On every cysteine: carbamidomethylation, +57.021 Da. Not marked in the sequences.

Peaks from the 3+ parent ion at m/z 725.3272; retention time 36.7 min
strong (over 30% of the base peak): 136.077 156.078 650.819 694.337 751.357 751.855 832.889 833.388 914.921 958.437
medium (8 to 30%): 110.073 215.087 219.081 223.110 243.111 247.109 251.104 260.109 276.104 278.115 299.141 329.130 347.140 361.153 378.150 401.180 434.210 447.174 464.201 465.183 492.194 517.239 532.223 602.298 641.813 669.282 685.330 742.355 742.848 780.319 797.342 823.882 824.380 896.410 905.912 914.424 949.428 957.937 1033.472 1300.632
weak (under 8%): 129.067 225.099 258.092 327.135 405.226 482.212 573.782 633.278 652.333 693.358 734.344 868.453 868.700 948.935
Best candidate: AGMSYYNSPGLHVQHMGTSH 0.99
Elemental formula: C93H136N28O29S2
Cleavages seen: 17 of 19
Species: Homo sapiens
Observed mass: 2172.960 Da
Stretches of unproven order: A1-G2, G17-T18
Fragment ions:
  156.078 y1
  243.111 y2
  401.180 y4
  532.223 y5
  669.282 y6
  797.342 y7
  896.410 y8
  1033.472 y9
  517.239 y9 2+
  573.782 y10 2+
  602.298 y11 2+
  1300.632 y12
  650.819 y12 2+
  694.337 y13 2+
  751.357 y14 2+
  832.889 y15 2+
  914.424 y16 2+
  957.937 y17 2+
  129.067 b2
  260.109 b3
  347.140 b4
  225.099 y2-H2O
  780.319 y7-NH3
  641.813 y12-H2O 2+
  685.330 y13-H2O 2+
  742.355 y14-H2O 2+
  742.848 y14-NH3 2+
  823.882 y15-H2O 2+
  824.380 y15-NH3 2+
  905.912 y16-NH3 2+
  948.935 y17-H2O 2+
  949.428 y17-NH3 2+
  329.130 b4-H2O
  492.194 b5-H2O
  219.081 internal MS
  223.110 internal SY-CO
  251.104 internal SY
  258.092 internal GMS-H2O
  276.104 internal GMS
  278.115 internal YN
  299.141 internal YY-CO
  327.135 internal YY
  405.226 internal PGLH
  110.073 imm H
  136.077 imm Y
  751.855 y14 2+ M+1
  833.388 y15 2+ M+1
  914.921 y16 2+ M+1
  958.437 y17 2+ M+1

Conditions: Sample: Homo sapiens. Fragmentation method: HCD.